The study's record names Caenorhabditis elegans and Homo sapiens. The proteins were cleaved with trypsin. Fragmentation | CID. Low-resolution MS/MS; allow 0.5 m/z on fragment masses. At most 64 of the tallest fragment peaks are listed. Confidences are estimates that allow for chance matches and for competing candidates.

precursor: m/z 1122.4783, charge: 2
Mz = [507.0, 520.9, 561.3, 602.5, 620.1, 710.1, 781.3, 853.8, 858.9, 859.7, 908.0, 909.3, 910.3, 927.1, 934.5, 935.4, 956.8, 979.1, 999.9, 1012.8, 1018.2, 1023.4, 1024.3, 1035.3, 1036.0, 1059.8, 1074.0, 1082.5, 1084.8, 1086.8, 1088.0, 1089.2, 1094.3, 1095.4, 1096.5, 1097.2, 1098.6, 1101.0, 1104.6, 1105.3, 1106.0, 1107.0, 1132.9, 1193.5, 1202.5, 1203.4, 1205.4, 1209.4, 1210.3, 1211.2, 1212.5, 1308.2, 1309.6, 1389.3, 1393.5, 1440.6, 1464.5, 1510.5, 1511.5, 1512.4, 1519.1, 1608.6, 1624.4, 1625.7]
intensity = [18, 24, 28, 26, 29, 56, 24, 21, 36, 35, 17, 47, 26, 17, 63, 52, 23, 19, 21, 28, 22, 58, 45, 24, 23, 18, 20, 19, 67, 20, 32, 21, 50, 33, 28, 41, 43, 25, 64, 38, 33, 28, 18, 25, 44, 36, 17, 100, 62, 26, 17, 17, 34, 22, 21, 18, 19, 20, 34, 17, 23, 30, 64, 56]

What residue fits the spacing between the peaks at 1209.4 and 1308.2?
Difference 98.8, in line with valine (V) (residue mass 99.1).

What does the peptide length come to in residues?
The peptide is 20 residues long.

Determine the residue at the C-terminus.
Lysine (K).

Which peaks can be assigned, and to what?
b4 = 520.9, y5 = 561.3, b5 = 620.1, y6 = 710.1, y7 = 781.3, y8 = 909.3, y8 iso1 = 910.3, y17++ = 927.1, b9-NH3 = 1018.2, y9 = 1023.4, y9 iso1 = 1024.3, b9 = 1035.3, y10 = 1094.3, y10 iso1 = 1095.4, y11 = 1209.4, y11 iso1 = 1210.3, y12 = 1308.2, y14 = 1510.5, y15 = 1624.4

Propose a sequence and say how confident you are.
LDYEVNSDVDANQAC[Methylthio]TQANK
Confidence: 99%
Alternatives: none